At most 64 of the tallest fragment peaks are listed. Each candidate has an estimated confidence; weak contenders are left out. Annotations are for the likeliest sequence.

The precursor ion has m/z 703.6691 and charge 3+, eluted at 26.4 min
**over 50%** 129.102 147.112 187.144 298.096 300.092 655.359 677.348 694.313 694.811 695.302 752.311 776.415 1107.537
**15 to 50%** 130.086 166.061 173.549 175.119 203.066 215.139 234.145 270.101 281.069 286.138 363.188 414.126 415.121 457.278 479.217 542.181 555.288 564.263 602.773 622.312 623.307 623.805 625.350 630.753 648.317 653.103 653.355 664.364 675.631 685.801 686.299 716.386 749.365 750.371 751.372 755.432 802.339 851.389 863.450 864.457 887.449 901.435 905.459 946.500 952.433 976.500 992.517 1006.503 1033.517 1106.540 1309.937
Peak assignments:
129.102,y1-H2O
130.086,y1-NH3
147.112,y1
187.144,a2
215.139,b2
234.145,y2
457.278,b4
564.263,y5
602.773,b11++
677.348,y6
776.415,y7
887.449,y8-H2O
901.435,b8
905.459,y8
1006.503,y9
Putative peptide: TLKNQSNDDSTEVLNTDSK 99%
Formula: C84H141N25O38
Calculated mass: 2107.9869 Da
Precursor error: -0.7 ppm
Share of listed intensity explained: 26%
Order not fixed by the main ion series: T1-L2, K3-N4, Q5-D8, D9-S10, N15-D17

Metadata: Cleaved with trypsin. Mass spectrometer: Orbitrap Fusion.